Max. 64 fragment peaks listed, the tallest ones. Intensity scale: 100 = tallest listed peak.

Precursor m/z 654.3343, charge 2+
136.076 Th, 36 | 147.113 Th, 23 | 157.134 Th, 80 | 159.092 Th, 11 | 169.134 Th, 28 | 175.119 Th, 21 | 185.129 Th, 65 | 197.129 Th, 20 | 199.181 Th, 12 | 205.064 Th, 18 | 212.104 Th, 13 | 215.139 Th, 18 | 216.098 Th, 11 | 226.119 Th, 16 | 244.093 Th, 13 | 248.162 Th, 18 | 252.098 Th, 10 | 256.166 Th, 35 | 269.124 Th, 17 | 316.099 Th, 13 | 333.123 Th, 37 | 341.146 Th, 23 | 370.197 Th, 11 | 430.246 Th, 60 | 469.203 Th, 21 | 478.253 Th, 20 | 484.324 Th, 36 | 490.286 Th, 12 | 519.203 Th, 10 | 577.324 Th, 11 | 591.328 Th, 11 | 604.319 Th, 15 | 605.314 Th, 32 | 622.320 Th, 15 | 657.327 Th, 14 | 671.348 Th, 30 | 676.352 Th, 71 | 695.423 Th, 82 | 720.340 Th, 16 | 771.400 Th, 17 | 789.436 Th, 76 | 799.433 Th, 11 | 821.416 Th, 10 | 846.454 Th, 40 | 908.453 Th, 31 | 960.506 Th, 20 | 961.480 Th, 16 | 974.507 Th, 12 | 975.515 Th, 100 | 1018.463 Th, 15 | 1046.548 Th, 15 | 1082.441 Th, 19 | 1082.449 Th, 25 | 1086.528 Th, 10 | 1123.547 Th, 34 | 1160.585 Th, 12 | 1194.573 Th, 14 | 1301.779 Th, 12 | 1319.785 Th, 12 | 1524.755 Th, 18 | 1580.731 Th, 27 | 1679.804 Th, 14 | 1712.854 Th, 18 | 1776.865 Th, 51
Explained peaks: {"157.134": "a2", "185.129": "b2", "430.246": "y3", "136.076": "imm Y", "1123.547": "y9", "908.453": "y7", "147.113": "y1", "1194.573": "y10", "159.092": "imm W", "821.416": "y6"}
Peptide candidates: {"IASQSDYLPWK": "99%"}
Modified residues: none; Formula: C61H90N14O18; Theoretical neutral mass: 1306.6558 Da; Intensity explained: 22%; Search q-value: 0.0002; Organism: Sordaria macrospora; Residues the ladder does not order: S3-Q4, D6-L8, P9-W10

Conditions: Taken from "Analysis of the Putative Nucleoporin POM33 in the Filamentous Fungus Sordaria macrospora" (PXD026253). Organism of origin: Sordaria macrospora. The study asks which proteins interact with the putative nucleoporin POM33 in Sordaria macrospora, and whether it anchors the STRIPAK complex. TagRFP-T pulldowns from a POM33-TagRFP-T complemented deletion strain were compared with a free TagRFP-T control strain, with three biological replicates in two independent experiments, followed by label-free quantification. The protease here was trypsin. MS instrument: Q Exactive HF. Peaks come from MaxQuant's processed lists, in which most multiply charged fragments are given as 1+.